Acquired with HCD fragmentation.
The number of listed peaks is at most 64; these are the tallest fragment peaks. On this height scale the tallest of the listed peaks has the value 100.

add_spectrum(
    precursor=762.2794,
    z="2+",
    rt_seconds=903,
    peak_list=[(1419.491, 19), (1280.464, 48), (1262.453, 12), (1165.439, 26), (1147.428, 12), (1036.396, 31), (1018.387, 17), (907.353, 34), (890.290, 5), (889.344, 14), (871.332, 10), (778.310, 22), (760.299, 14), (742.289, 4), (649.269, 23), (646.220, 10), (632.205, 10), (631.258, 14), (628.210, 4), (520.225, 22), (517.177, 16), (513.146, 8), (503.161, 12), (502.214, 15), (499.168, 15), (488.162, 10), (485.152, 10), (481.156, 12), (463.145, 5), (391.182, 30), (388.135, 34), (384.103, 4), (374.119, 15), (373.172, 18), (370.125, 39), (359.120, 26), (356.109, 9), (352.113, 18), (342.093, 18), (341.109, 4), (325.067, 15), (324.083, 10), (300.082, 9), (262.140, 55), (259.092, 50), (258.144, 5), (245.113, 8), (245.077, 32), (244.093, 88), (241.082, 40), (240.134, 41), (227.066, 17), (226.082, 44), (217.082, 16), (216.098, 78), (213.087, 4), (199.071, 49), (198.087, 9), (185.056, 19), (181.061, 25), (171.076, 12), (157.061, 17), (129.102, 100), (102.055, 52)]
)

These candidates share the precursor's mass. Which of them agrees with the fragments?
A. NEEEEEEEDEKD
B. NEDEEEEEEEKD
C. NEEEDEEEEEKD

The answer is B. Matched b and y ions by option: 4 for A, 12 for B and 8 for C.

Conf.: firm, 99%
Marked peaks:
- 102.06: Imm-E
- 216.10: a2
- 217.08: internal ED-CO
- 226.08: b2-H2O
- 227.07: b2-NH3
- 240.13: internal EK-H2O
- 241.08: internal EE-H2O
- 244.09: b2
- 245.08: internal ED
- 245.11: y2-NH3
- 258.14: internal EK
- 259.09: internal EE
- 262.14: y2
- 341.11: b3-H2O
- 342.09: b3-NH3
- 356.11: internal EDE-H2O
- 359.12: b3
- 370.13: internal EEE-H2O
- 373.17: y3-H2O
- 374.12: internal EDE
- 388.14: internal EEE
- 391.18: y3
- 488.16: b4
- 502.21: y4-H2O
- 503.16: internal EDEE
- 517.18: internal EEEE
- 520.23: y4
- 631.26: y5-H2O
- 649.27: y5
- 760.30: y6-H2O
- 778.31: y6
- 889.34: y7-H2O
- 907.35: y7
- 1018.39: y8-H2O
- 1036.40: y8
- 1147.43: y9-H2O
- 1165.44: y9
- 1262.45: y10-H2O
- 1280.46: y10